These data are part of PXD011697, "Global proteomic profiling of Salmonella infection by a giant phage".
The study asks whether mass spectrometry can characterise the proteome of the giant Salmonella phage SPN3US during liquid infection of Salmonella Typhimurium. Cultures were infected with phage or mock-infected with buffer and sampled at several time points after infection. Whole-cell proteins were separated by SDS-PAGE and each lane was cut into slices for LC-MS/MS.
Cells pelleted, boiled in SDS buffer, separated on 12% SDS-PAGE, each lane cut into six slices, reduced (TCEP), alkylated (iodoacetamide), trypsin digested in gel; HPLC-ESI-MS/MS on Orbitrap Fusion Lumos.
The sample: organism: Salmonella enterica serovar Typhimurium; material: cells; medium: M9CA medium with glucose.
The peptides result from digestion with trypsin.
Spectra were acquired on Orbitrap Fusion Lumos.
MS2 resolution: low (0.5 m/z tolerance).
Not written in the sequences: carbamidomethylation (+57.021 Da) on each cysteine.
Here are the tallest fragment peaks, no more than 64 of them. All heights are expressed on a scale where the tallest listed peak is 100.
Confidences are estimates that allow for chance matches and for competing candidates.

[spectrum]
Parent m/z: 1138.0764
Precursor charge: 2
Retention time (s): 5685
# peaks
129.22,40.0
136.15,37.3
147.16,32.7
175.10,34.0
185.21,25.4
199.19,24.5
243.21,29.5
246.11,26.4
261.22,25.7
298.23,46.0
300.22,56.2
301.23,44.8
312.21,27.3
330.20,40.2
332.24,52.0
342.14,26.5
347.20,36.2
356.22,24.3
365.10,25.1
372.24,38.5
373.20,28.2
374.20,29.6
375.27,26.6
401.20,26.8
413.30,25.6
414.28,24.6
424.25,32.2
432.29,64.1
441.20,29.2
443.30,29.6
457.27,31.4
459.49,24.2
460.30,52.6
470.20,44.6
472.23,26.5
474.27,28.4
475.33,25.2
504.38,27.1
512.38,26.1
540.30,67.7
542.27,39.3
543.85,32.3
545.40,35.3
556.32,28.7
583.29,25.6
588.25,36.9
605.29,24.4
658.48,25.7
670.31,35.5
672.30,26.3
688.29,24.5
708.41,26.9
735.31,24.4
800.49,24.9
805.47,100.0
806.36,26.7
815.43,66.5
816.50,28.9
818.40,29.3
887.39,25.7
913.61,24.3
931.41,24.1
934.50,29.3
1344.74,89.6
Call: IW[+31.9898]QQDDLPAELEPYISVVK
Match probability: 85%
Monoisotopic mass: 2274.1420 Da | Bond coverage: 11 of 18 | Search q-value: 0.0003
Fragment ions:
147.16: y1
246.11: y2
545.40: y5
708.41: y6
805.47: y7
934.50: y8
1344.74: y12
332.24: b2
460.30: b3
588.25: b4
818.40: b6
931.41: b7
129.22: y1-H2O
443.30: b3-NH3
800.49: b6-H2O
432.29: y4 or a3
136.15: Y immonium
806.36: y7 13C